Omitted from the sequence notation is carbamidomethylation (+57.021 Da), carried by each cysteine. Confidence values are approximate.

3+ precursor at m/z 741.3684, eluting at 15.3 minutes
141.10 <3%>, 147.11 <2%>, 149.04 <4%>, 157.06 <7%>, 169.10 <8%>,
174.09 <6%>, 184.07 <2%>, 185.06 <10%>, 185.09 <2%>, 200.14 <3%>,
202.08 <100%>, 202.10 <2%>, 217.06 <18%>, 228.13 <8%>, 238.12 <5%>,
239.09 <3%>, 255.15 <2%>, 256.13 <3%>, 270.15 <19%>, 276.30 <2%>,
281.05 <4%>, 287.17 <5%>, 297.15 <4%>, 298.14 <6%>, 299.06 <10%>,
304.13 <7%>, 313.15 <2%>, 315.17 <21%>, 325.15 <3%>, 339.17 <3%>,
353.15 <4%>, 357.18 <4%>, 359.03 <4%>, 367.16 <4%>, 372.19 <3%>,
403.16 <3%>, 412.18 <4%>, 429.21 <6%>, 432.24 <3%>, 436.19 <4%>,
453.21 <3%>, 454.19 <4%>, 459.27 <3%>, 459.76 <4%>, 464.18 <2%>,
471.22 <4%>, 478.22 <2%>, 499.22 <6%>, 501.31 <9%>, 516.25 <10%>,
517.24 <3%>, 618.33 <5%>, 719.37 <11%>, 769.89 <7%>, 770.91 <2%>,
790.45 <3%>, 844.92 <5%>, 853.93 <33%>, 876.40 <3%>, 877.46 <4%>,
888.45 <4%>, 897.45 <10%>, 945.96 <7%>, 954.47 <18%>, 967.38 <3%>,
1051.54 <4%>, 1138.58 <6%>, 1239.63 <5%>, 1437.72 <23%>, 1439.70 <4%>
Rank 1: SNINSPATPTTSSSSSTTPTRK
Probability: 0.99
Next best: none close
Bonds covered: 12 of 21; Order taken from the database: S1-N2, P6-A7, P9-T10, S16-T18, P19-R21
Peak assignments:
b2 202.08
y17++ 853.93
y14 1437.72
b3 315.17
int(PAT) 270.15
y19++ 954.47
y14++ 719.37
b2-NH3 185.06
y18++ 897.45
b5 516.25
y4 501.31
int(NI) 228.13
int(PA) 169.10
y15++ 769.89
y19-NH3++ 945.96
b4 429.21
b5-NH3 499.22
b3-NH3 298.14
a2 174.09
y11 1138.58
a3 287.17
y17-H2O++ 844.92
y12 1239.63
y10 1051.54
b4-NH3 412.18
y18-H2O++ 888.45
int(SPAT) 357.18
b3-H2O 297.15
y7 790.45
int(NI-CO) 200.14
int(PA-CO) 141.10
b2-H2O 184.07
y1 147.11
int(SP) 185.09

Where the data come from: Derived from Bos taurus. The sample: material: anterior pituitary; treatment: high plane of nutrition; time: 21 weeks of age. The proteins were cleaved with trypsin. Instrument: Q Exactive HF, HCD.